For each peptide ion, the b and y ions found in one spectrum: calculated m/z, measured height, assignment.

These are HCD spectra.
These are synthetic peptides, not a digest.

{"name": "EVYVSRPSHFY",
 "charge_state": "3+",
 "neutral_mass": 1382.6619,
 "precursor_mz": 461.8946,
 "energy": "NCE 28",
 "mz_values": [182.081, 229.118, 329.150, 403.701, 447.217, 466.208, 496.751, 578.282, 627.817, 650.293, 893.426, 992.495],
 "intensity_values": [17, 6, 30, 3, 96, 3, 100, 98, 4, 8, 11, 3],
 "assignment": ["y1", "b2", "y2", "y6^2", "y7^2", "y3", "y8^2", "b5", "y10^2", "y5", "y7", "y8"]}

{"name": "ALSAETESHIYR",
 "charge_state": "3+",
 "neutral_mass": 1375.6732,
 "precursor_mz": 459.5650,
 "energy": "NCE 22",
 "mz_values": [185.128, 272.160, 338.182, 453.227, 517.749, 553.267, 596.783, 653.325, 675.357, 804.400, 905.448],
 "intensity_values": [14, 2, 2, 5, 8, 10, 100, 3, 2, 1, 2],
 "assignment": ["b2", "b3", "y2", "y7^2", "y8^2", "y9^2", "y10^2", "y11^2", "y5", "y6", "y7"]}

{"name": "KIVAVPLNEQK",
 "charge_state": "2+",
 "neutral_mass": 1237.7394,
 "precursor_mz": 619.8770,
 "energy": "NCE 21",
 "mz_values": [242.186, 341.255, 412.292, 511.360, 728.394, 827.462, 898.499, 997.568, 1110.652],
 "intensity_values": [25, 25, 12, 75, 100, 12, 25, 62, 25],
 "assignment": ["b2", "b3", "b4", "b5", "y6", "y7", "y8", "y9", "y10"]}

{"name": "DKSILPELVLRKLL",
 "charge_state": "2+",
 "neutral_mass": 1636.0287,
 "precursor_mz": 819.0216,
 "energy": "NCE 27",
 "mz_values": [132.102, 244.129, 245.186, 331.161, 373.281, 444.245, 540.861, 557.329, 597.403, 642.466, 653.945, 696.932, 697.461, 741.535, 753.474, 761.508, 783.425, 854.619, 896.509, 983.661, 995.577, 1080.714, 1108.661, 1193.798, 1264.762, 1306.882, 1393.914],
 "intensity_values": [2, 10, 3, 7, 2, 18, 4, 38, 5, 5, 3, 10, 16, 5, 35, 18, 2, 4, 2, 3, 1, 100, 2, 21, 1, 3, 5],
 "assignment": ["y1", "b2", "y2", "b3", "y3", "b4", "y9^2", "b5", "y10^2", "y5", "y11^2", "b12^2", "y12^2", "y6", "b13^2", "y13^2", "b7", "y7", "b8", "y8", "b9", "y9", "b10", "y10", "b11", "y11", "y12"]}

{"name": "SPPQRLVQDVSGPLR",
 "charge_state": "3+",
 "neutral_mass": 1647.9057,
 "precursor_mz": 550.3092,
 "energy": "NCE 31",
 "mz_values": [175.119, 185.092, 385.256, 389.732, 442.277, 511.275, 529.309, 620.362, 628.378, 679.389, 684.391, 732.918, 743.405, 778.457, 781.444, 871.463, 1021.543],
 "intensity_values": [2, 9, 1, 1, 4, 3, 17, 2, 6, 2, 5, 100, 6, 2, 2, 4, 2],
 "assignment": ["y1", "b2", "y3", "b7^2", "y4", "b9^2", "y5", "y11^2", "y6", "b6", "y12^2", "y13^2", "y7", "b7", "y14^2", "y8", "b9"]}

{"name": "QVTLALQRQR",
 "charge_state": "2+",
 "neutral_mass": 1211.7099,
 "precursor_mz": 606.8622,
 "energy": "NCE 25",
 "mz_values": [175.119, 228.134, 303.178, 329.182, 442.266, 493.299, 513.303, 754.446, 884.542, 910.547, 985.590, 1038.605],
 "intensity_values": [100, 49, 26, 26, 18, 29, 15, 37, 12, 21, 22, 53],
 "assignment": ["y1", "b2", "y2", "b3", "b4", "y8^2", "b5", "b7", "y7", "b8", "y8", "b9"]}

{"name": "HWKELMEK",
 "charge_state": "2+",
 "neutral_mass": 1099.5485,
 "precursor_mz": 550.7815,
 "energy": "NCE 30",
 "mz_values": [147.113, 276.155, 324.146, 389.212, 407.196, 413.207, 452.240, 477.729, 482.252, 520.280, 581.283, 649.323, 694.367, 777.417, 825.408, 954.450, 963.497],
 "intensity_values": [47, 28, 92, 6, 19, 2, 6, 9, 16, 23, 6, 27, 16, 100, 28, 29, 96],
 "assignment": ["y1", "y2", "b2", "y6^2", "y3", "b6^2", "b3", "b7^2", "y7^2", "y4", "b4", "y5", "b5", "y6", "b6", "b7", "y7"]}

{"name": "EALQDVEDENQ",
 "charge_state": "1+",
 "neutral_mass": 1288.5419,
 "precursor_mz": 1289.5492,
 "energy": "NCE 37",
 "mz_values": [147.076, 201.087, 261.119, 314.171, 442.230, 557.257, 656.325],
 "intensity_values": [18, 100, 22, 29, 16, 24, 4],
 "assignment": ["y1", "b2", "y2", "b3", "b4", "b5", "b6"]}